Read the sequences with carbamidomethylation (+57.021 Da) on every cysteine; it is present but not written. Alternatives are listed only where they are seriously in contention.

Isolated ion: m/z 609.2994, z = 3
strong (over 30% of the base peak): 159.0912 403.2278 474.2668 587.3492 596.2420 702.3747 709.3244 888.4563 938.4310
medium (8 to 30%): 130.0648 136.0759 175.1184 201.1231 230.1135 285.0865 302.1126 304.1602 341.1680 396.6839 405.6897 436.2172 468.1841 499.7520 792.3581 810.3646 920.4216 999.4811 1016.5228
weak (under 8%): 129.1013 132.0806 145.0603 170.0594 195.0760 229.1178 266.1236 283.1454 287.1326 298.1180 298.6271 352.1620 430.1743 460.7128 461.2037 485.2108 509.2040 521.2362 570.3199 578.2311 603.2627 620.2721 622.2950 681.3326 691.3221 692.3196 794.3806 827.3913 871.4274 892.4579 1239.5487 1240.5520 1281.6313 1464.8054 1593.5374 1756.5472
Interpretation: SGADHQITQWDLAVER
Posterior probability: 99%
Formula: C78H120N24O27; Explained intensity: 86%; Organism: Homo sapiens; Order not fixed by the main ion series: S1-G2, A3-H5
Annotated peaks: 145.0603 [b2] | 159.0912 [imm W] | 175.1184 [y1] | 201.1231 [internal DL-CO] | 229.1178 [internal DL] | 230.1135 [internal TQ] | 266.1236 [internal HQ] | 287.1326 [y2-NH3] | 298.6271 [b6++] | 302.1126 [internal WD] | 304.1602 [y2] | 396.6839 [b8-H2O++] | 403.2278 [y3] | 405.6897 [b8++] | 430.1743 [internal QWD] | 436.2172 [y7-NH3++] | 460.7128 [b9-H2O++] | 461.2037 [b9-NH3++] | 468.1841 [b5] | 474.2668 [y4] | 499.7520 [y8-H2O++] | 570.3199 [y5-NH3] | 578.2311 [b6-H2O] | 587.3492 [y5] | 596.2420 [b6] | 620.2721 [b11++] | 681.3326 [a7] | 702.3747 [y6] | 709.3244 [b7] | 792.3581 [b8-H2O] | 810.3646 [b8] | 871.4274 [y7-NH3] | 888.4563 [y7] | 920.4216 [b9-H2O] | 938.4310 [b9] | 999.4811 [y8-NH3] | 1016.5228 [y8] | 1239.5487 [b11] | 1240.5520 [b11 13C]

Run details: Species sampled: Homo sapiens. Conditions of this sample: strain: K562; treatment: none (nuclear proteome); extract: nuclear extract, FASP digest; method: label-free, SAX fractionation; fraction: SAX pH 4. Fragmentation | HCD.